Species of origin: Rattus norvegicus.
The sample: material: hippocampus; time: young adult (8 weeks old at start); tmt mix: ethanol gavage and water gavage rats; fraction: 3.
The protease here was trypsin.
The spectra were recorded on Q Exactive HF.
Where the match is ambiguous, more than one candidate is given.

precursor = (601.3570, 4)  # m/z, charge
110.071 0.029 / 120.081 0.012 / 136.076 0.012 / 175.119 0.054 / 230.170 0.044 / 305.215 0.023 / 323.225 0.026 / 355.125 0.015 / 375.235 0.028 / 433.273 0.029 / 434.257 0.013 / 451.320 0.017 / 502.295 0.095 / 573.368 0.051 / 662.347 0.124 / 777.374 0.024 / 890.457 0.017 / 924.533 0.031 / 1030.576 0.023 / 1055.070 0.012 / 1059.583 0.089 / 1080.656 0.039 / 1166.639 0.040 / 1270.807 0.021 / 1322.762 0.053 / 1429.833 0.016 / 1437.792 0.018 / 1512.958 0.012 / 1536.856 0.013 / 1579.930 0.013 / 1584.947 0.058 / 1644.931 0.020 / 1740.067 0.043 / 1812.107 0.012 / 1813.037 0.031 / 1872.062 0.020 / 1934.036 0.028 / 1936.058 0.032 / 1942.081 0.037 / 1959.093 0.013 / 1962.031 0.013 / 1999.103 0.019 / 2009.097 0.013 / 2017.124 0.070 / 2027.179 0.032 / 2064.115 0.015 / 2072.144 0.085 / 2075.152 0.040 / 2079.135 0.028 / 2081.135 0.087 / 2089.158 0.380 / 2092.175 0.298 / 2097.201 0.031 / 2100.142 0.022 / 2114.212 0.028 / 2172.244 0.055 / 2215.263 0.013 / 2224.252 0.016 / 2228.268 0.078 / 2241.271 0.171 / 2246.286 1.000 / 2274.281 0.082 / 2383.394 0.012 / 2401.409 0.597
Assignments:
| m/z | ion |
|---|---|
| 175.119 | y1 +R |
| 375.235 | y3 +SL |
| 662.347 | y6 +ASE |
| 777.374 | y7 +D |
| 890.457 | y8 +L |
| 1322.762 | y9 +K[TMTpro] |
| 1437.792 | y10 +D |
| 1536.856 | y11 +V |
| 434.257 | b1 +[TMTpro]-E |
| 1080.656 | b4 +K[TMTpro]VD |
| 1512.958 | b5 +K[TMTpro] |
| 1812.107 | b8 +LDA |
| 2097.201 | b11-H2O |
| 305.215 | cleaved tag |
Assignment: [TMTpro]-EK[TMTpro]VDK[TMTpro]LDASESLR
Certainty: highly likely, 90%
Competing matches: none in contention
Chemical formula: C86[13C]21H183N21[15N]6O33
Precursor mass error: -0.4 ppm
Bond coverage: 10 of 12
Organism: Rattus norvegicus
Neutral mass: 2401.399 Da
Order not fixed by the main ion series: S9-E10, S11-L12